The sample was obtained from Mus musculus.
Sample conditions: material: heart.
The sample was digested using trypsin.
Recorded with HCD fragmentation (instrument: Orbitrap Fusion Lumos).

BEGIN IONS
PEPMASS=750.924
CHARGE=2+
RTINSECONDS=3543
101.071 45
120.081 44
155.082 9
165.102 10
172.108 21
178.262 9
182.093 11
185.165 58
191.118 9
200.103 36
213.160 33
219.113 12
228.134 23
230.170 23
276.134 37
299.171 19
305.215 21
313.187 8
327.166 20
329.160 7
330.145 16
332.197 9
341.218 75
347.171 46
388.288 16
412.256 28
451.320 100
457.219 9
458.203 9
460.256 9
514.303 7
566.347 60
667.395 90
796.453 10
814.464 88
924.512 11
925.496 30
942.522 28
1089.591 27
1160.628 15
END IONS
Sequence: LVQAFQFTDK[TMTpro] (99%)
Formula: C64[13C]7H110N14[15N]2O19
Calculated mass: 1499.8309 Da
Bonds covered: 8 of 9
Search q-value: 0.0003
Protein match: Peroxiredoxin-1 (Prdx1, P35700)
Residues: 159-168
Species: Mus musculus
Precursor neutral mass: 1499.833 Da
Order not shown by the fragments: L1-V2
Identified fragments: imm. Q 101.071 | imm. F 120.081 | int. QA-CO 172.108 | a2 185.165 | int. AF-CO 191.118 | int. QA 200.103 | b2 213.160 | int. AF 219.113 | int. VQ 228.134 | int. FQ 276.134 | int. VQA 299.171 | intact tag 305.215 | b3 341.218 | int. QAF 347.171 | b4 412.256 | y1 451.320 | y2 566.347 | y3 667.395 | y4-H2O 796.453 | y4 814.464 | y5-H2O 924.512 | y5-NH3 925.496 | y5 942.522 | y6 1089.591 | y7 1160.628